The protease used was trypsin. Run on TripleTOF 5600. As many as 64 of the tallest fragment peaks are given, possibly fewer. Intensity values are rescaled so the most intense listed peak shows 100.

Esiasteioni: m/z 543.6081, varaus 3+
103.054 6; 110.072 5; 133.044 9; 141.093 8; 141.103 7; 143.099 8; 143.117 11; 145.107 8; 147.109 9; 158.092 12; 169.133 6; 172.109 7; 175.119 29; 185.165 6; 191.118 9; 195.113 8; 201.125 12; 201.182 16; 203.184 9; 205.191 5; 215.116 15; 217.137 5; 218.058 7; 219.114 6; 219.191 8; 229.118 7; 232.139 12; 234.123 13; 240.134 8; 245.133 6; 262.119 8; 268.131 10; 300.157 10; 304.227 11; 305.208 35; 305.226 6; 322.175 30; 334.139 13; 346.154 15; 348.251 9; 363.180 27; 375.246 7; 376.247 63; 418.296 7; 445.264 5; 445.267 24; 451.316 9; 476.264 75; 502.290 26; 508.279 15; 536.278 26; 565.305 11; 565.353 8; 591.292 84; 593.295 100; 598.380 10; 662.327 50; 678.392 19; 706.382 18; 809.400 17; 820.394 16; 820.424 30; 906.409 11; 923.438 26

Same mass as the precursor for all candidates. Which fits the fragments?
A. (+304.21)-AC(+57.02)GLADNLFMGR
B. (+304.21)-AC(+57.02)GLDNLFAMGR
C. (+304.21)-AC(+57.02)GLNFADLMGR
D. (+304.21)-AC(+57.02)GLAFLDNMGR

Option C. Compare the matched b and y ions: 8 for A, 8 for B, 13 for C and 8 for D.

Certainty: high, 99%
Peak identities:
133.04  C(cam) immonium
158.09  y1-NH3
175.12  y1
191.12  internal FA-CO
215.12  y2-NH3
217.14  internal LM-CO
218.06  internal C(+57.02)G
219.11  internal FA
229.12  internal DL
232.14  y2
234.12  internal NF-CO
245.13  internal LM
262.12  internal NF
300.16  internal ADL
334.14  internal FAD
346.15  y3-NH3
348.25  a1
363.18  y3
376.25  b1
476.26  y4
508.28  a2
536.28  b2
565.31  a3
591.29  y5
593.30  b3
662.33  y6
678.39  a4
706.38  b4
809.40  y7
820.42  b5
906.41  y8-NH3
923.44  y8